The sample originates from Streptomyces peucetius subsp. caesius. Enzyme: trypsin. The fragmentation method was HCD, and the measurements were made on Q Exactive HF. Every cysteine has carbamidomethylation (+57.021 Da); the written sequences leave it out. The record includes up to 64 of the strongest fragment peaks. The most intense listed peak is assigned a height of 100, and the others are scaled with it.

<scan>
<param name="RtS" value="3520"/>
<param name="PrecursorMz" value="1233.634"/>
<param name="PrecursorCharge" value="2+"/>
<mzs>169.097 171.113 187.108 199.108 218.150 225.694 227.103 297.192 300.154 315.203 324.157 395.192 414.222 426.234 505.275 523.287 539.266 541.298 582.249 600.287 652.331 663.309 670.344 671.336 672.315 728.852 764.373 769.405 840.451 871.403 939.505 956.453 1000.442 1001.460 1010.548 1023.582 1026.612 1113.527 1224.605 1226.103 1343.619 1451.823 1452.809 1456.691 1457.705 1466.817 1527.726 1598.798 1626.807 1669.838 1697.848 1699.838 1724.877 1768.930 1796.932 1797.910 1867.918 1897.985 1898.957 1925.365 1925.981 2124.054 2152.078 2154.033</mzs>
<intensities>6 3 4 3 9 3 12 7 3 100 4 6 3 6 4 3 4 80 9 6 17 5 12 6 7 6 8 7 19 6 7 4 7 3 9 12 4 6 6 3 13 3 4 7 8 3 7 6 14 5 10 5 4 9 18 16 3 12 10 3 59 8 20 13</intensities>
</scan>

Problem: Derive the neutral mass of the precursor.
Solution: Computed: 2465.253 Da. Method: (m/z − 1.00728) × 2.

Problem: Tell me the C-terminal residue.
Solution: Lysine (K)

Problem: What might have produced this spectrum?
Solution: AWRGEAAEEITEIAVAVEPEPAK
Estimated confidence: firm
Also possible: none in contention

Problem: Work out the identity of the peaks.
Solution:
218.150 → y2
315.203 → y3
541.298 → y5
670.344 → y6
769.405 → y7
840.451 → y8
939.505 → y9
1010.548 → y10
1466.817 → y14
1724.877 → y16
414.222 → b3
600.287 → b5
671.336 → b6
871.403 → b8
1000.442 → b9
1113.527 → b10
1343.619 → b12
672.315 → b12(2+)
1456.691 → b13
728.852 → b13(2+)
1527.726 → b14
764.373 → b14(2+)
1626.807 → b15
1697.848 → b16
1796.932 → b17
1925.981 → b18
2152.078 → b20
297.192 → y3-H2O
426.234 → y4-H2O
523.287 → y5-H2O
652.331 → y6-H2O
663.309 → b12-H2O(2+)
2124.054 → a20
1224.605 → precursor-H2O(2+)
169.097 → int. PA
171.113 → int. AV
199.108 → int. EP-CO
227.103 → int. EP
300.154 → int. AVE
324.157 → int. PEP
395.192 → int. PEPA
1457.705 → b13 13C

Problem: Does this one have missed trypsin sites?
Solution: 1 found, after R3.

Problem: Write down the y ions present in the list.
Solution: y2, y3, y5, y6, y7, y8, y9, y10, y14 and y16.